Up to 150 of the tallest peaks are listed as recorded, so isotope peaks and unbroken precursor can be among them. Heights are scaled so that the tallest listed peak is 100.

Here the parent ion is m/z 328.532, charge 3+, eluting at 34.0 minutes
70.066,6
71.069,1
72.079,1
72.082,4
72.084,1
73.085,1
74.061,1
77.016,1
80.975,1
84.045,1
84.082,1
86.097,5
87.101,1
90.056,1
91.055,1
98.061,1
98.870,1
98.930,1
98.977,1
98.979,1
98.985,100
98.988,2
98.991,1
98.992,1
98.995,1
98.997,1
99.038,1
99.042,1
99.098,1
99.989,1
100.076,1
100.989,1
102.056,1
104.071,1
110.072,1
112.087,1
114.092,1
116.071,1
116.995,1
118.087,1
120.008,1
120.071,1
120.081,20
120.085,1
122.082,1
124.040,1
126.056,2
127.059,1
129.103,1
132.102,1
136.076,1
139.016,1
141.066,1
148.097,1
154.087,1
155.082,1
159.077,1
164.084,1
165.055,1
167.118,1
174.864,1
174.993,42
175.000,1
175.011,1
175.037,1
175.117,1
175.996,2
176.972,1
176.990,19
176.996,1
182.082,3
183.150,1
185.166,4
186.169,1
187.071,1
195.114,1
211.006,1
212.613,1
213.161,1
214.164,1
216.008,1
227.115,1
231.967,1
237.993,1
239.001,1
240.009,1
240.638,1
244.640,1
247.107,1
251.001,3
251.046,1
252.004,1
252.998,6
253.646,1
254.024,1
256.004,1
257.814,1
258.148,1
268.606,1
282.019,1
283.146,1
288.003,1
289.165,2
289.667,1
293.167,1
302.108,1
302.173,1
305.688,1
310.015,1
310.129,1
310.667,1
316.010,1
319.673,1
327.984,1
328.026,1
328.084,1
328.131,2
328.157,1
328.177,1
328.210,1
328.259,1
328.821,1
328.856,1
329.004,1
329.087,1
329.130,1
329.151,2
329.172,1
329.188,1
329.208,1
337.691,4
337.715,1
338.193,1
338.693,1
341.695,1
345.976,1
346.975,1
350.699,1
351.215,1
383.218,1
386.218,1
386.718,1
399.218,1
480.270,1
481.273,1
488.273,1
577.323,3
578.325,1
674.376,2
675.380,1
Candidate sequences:
- VLPPPPRHA (prob. 90%)
Mods: none; Formula: C46H74N14O10; Intensity explained: 15%; Bonds covered: 7 of 8; Protein match: Voltage-gated inwardly rectifying potassium channel KCNH2 (KCNH2, Q12809); Residues: 295-303; Measured neutral mass: 982.574 Da
Interpreted peaks:
- Imm-P, 70.07
- Imm-P+i, 71.07
- Imm-V, 72.08
- Imm-V+i, 73.09
- Imm-L/I, 86.10
- Imm-L/I+i, 87.10
- y1, 90.06
- Imm-H, 110.07
- Imm-R-17, 112.09
- a2, 185.17
- a2+i, 186.17
- b2, 213.16
- b2+i, 214.16
- y2, 227.12
- y4^2, 240.64
- y7^3, 257.81
- y7^3+i, 258.15
- y5^2, 289.17
- y5^2+i, 289.67
- y6^2, 337.69
- y6^2+i, 338.19
- y6^2+2i, 338.69
- y3, 383.22
- y7^2, 386.22
- y7^2+i, 386.72
- y4, 480.27
- y4+i, 481.27
- y5, 577.32
- y5+i, 578.33
- y6, 674.38
- y6+i, 675.38

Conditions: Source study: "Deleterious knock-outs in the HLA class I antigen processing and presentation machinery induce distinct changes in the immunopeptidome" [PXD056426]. The origin of the sample is Homo sapiens. Sample details: strain: HAP1; material: cultured cells; extract: HLA class I immunopeptides (W6/32 immunoprecipitation). No protease was used to prepare these peptides. MS2 spectra: HCD, acquired on Q Exactive HF.